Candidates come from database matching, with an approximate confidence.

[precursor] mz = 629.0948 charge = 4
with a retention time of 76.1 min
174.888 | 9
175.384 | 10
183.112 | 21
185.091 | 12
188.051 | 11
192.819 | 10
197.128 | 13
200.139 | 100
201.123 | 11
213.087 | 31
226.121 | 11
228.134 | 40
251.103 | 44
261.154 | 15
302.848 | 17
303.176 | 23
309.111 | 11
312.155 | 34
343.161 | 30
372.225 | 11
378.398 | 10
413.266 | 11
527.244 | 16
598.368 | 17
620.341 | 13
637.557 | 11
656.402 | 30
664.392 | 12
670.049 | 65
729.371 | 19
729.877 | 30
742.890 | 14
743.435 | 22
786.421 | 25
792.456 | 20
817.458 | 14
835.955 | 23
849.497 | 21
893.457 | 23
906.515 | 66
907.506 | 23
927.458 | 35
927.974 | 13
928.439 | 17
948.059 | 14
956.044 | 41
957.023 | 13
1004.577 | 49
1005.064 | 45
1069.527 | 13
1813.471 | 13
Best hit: NIDYPVDLEISRELLSPGIKNK (prob. 0.90)
Formula: C112H185N29O36; Precursor error: -1.4 ppm; Share of listed intensity explained: 48%; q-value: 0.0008; Neutral mass: 2512.350 Da; Order not shown by the fragments: N1-I2, D7-L8, E9-L15, P17-K20, N21-K22
Annotated peaks:
200.139  a2
906.515  y16++
670.049  y18+++
1004.577  y18++
956.044  y17++
228.134  b2
312.155  internal PVD
343.161  b3
656.402  y6
743.435  y7
183.112  internal IS-H2O
792.456  y14++
261.154  y2
197.128  internal PV
185.091  internal SP
372.225  y7++
201.123  internal IS

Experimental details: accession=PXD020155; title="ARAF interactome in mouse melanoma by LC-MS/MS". Species sampled: Mus musculus. Sample conditions: strain: NRAS-mutated mouse melanoma cells; material: cultured melanoma cells; medium: HAM F-12 with 10% fetal bovine serum; extract: anti-ARAF immunoprecipitation, on-bead tryptic digest. Proteolytic enzyme: trypsin. Fragmentation: HCD; instrument: Q Exactive HF-X.